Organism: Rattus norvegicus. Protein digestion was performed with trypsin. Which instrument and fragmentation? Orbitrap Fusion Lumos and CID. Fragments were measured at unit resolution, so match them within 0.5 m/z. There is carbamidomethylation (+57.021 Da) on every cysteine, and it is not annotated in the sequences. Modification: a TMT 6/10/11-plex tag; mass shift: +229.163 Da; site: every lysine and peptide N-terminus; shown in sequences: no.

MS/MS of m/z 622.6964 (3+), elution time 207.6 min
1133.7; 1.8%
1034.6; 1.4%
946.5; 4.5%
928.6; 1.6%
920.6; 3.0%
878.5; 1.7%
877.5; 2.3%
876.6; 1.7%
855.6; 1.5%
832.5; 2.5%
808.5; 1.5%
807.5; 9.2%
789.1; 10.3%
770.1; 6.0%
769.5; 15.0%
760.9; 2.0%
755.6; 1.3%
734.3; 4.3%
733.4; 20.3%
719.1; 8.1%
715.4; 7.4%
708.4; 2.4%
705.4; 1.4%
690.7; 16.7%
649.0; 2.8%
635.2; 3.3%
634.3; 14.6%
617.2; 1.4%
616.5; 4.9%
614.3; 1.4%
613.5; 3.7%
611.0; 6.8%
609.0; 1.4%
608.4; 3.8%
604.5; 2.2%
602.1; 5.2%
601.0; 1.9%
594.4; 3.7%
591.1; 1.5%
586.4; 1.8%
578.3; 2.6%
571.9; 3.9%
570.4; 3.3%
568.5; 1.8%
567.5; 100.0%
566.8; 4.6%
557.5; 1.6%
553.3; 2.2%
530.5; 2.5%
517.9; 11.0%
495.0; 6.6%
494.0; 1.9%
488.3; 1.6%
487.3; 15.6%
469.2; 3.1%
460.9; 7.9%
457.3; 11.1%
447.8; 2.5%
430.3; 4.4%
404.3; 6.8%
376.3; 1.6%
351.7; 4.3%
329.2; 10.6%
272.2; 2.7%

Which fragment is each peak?
272.2  y2
329.2  y3
430.3  y4
487.3  y5
634.3  y6
733.4  y7
832.5  y8
946.5  y9
530.5  y10++
457.3  b3
708.4  b6
807.5  b7
920.6  b8
460.9  b8++
1034.6  b9
517.9  b9++
1133.7  b10
567.5  b10++
690.7  b12++
719.1  b13++
769.5  b14++
469.2  y5-H2O
715.4  y7-H2O
789.1  b15-H2O++
488.3  y5 isotope
635.2  y6 isotope
734.3  y7 isotope
808.5  b7 isotope

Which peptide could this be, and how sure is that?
{"AGVPPGVINVVFGTGPR": 0.99}